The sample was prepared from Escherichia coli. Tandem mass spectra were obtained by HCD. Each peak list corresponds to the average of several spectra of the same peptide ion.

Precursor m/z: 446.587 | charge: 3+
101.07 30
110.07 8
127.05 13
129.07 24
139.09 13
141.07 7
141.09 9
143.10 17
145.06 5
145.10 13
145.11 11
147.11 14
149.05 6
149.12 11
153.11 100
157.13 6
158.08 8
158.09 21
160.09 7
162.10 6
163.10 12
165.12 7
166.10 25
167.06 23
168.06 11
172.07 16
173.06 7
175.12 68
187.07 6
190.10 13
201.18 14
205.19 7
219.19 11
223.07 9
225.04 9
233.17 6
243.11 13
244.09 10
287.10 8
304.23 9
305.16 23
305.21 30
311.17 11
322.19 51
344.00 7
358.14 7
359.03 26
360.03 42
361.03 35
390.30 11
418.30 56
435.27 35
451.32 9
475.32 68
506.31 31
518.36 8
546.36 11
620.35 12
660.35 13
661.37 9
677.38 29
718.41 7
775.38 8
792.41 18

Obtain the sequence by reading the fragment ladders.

Precursor record: m/z 446.587 | charge 3+ | neutral mass 1336.739 Da.

y series read C-terminus first; origin at water plus a proton (19.018):
y1 175.12: +156.10 = R
y2 322.19: +147.07 = F
y3 435.27: +113.08 = L/I
y4 506.31: +71.04 = A
y5 620.35: +114.04 = N
y6 677.38: +57.03 = G
y7 792.41: +115.03 = D
Last y ion to whole peptide (MH+): 545.34 = tentatively L/I + Q, after taking off the terminal +304.21, order unknown

b ions, from the N-terminus, starting at a proton (1.007):
b1 418.30: +417.29 = L/I with the terminal +304.21
b2 475.32: +57.02 = G
b3 546.36: +71.04 = A
b5 718.41: +172.05 = tentatively D + G, order unknown

Peptide matched to the spectrum: [iTRAQ8plex]-LGADGNALFR, computed mass 1336.741 Da. The masses do not tell L from I, so that choice is not read from the ladders.

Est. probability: 99%
Peak identities:
- 475.32: b2
- 175.12: y1
- 418.30: b1
- 322.19: y2
- 435.27: y3
- 506.31: y4
- 305.21: cleaved tag
- 101.07: internal-GA-CO
- 677.38: y6
- 129.07: internal-GA
- 305.16: y2-NH3
- 158.09: y1-NH3
- 792.41: y7
- 172.07: internal-GN
- 660.35: y6-NH3
- 243.11: internal-GNA
- 620.35: y5
- 390.30: a1
- 546.36: b3
- 244.09: internal-GAD
- 775.38: y7-NH3
- 518.36: a3
- 287.10: internal-DGN
- 173.06: internal-DG
- 358.14: internal-ADGN
- 718.41: b5
- 187.07: internal-AD
- 145.06: internal-DG-CO